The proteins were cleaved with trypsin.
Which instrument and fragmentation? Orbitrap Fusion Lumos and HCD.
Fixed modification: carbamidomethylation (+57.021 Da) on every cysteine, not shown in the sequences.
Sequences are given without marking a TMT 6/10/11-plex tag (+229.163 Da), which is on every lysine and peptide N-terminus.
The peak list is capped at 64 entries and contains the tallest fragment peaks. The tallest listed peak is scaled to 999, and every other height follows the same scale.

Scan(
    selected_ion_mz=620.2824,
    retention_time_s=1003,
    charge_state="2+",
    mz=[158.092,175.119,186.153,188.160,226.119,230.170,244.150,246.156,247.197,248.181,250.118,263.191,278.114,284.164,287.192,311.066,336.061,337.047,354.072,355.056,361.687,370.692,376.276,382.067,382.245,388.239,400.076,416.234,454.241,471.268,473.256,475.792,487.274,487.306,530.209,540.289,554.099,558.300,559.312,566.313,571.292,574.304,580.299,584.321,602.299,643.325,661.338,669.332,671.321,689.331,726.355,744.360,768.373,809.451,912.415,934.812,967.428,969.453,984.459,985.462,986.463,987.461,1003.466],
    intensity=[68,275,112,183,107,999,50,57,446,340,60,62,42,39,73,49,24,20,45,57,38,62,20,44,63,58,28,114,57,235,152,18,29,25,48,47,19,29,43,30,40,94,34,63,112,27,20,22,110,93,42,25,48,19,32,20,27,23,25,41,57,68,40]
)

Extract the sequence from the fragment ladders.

Neutral mass 1238.550 Da (precursor m/z 620.2824, 2+).

For the y series, read from the C-terminus and start from water plus a proton (19.018):
y1 175.119: +156.101 = R
y2 246.156: +71.037 = A
y4 471.268: +225.112 = a gap (could be P + Q, in either order)
What is left from the last y ion to MH+: 768.29 = a stretch of undetermined residues

b-ion series, N-terminus onward, starting at 1.007 (a proton):
b1 287.192: +286.185 = G with the terminal +229.16
b2 416.234: +129.042 = E
b3 473.256: +57.022 = G
b4 602.299: +129.043 = E

Given the precursor mass, the b ion at 602.299 and the y ion at 471.268 break bonds that are 167.00 apart: S(+79.97)

That gives GEGES[Phospho]{225.112}AR; these steps do not settle the rest.

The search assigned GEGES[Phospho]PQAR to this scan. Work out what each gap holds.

The gap of 225.112 is PQ, calculated 225.111.
Total: 1238.550 Da calculated, 1238.550 Da from the precursor.

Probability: 99%
Ions assigned: {"y1": 175.119, "y2": 246.156, "y4": 471.268, "b1": 287.192, "b2": 416.234, "b3": 473.256, "b4": 602.299, "y1-NH3": 158.092, "y4-NH3": 454.241, "y5-H3PO4": 540.289, "y6-H3PO4": 669.332, "y7-H3PO4": 726.355, "b5-H3PO4": 671.321, "b6-H3PO4": 768.373, "a2": 388.239, "a4": 574.304, "precursor-H3PO4++": 571.292, "int GES[Phospho]-H2O": 336.061, "int GES[Phospho]": 354.072, "cleaved tag": 230.170}